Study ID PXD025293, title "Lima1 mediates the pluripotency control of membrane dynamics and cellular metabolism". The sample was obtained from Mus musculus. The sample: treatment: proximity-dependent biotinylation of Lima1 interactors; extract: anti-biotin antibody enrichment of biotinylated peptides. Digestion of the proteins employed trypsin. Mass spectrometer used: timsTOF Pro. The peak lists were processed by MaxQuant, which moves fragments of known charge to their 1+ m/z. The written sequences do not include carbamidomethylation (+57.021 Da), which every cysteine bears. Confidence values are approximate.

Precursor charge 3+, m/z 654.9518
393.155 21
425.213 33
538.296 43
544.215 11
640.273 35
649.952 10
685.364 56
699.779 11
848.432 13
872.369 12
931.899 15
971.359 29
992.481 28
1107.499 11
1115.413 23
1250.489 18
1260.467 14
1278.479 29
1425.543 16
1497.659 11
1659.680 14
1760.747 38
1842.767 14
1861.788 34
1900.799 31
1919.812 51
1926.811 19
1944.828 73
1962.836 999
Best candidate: T[Dehydrated]CKYCSQIGNCALYSR (confidence 15%); alternatively TCKYCS[Dehydrated]QIGNCALYSR (confidence 10%)
Observed mass: 1961.834 Da
Peak identities for the leading candidate: 425.213 y3, 538.296 y4, 931.899 y15-NH3++, 1425.543 b12, 1861.788 y15-H2O